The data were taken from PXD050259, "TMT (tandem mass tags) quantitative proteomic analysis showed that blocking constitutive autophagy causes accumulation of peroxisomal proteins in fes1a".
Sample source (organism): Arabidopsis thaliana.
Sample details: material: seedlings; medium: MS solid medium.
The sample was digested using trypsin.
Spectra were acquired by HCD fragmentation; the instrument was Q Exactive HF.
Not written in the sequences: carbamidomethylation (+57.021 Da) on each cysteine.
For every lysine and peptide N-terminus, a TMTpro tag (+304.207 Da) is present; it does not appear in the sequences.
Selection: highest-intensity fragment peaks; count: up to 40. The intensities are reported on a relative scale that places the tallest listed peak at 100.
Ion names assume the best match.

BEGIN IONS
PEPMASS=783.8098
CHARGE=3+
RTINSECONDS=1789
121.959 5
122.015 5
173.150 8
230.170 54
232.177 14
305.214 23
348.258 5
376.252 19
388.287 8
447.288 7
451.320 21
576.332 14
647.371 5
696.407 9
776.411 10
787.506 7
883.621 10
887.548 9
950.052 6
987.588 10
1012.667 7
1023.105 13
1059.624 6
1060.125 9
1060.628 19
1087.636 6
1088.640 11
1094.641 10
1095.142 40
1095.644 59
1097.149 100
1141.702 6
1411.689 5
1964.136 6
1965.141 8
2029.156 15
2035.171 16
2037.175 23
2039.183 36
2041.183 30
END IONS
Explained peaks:
y1 451.320
y2 883.621
y3 1012.667
y4 1141.702
y5 2+ 787.506
y7 2+ 887.548
y9 2+ 987.588
b1 376.252
b2 447.288
b3 576.332
b4 647.371
b5 776.411
b9 2+ 950.052
a1 348.258
tag ion 305.214
Proposed peptide: AAEAEKEEKK [secure]
Formula: C79[13C]28H181N17[15N]8O31
Error: +0.8 ppm
Measured neutral mass: 2348.408 Da
Stretches of unproven order: none